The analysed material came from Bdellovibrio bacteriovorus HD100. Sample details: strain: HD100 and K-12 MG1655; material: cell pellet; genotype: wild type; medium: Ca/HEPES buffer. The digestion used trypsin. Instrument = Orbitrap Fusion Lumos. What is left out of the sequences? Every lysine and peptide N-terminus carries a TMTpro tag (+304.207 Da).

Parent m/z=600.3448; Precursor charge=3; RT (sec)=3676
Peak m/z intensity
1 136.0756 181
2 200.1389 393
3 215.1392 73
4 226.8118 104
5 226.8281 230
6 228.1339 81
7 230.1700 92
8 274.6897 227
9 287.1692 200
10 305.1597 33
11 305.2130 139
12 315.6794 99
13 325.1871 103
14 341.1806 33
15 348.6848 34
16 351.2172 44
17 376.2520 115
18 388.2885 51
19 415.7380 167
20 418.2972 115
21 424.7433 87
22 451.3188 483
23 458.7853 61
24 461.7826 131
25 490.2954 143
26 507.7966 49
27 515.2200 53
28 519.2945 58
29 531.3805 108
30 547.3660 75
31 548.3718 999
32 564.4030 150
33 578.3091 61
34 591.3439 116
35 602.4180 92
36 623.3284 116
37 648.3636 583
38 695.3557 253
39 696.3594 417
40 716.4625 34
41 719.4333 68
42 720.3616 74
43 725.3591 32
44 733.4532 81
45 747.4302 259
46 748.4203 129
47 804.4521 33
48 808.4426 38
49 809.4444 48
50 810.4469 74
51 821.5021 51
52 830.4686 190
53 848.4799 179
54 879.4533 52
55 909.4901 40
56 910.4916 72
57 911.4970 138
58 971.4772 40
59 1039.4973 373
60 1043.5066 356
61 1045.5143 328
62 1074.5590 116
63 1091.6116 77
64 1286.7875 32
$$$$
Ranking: {"IIANDM[Oxidation]GAEIK": "fairly confident"}
Elemental formula: C66[13C]14H137N15[15N]4O24S
Calculated monoisotopic mass: 1798.0156 Da
Precursor error: -1.7 ppm
Intensity explained: 12%
Bonds covered: 7 of 10
Taxon: Bdellovibrio bacteriovorus
Observed mass: 1798.013 Da
What each peak is: 451.32: y1+, 564.40: y2+, 821.50: y5+, 418.30: b1+, 531.38: b2+, 602.42: b3+, 716.46: b4+, 305.21: intact tag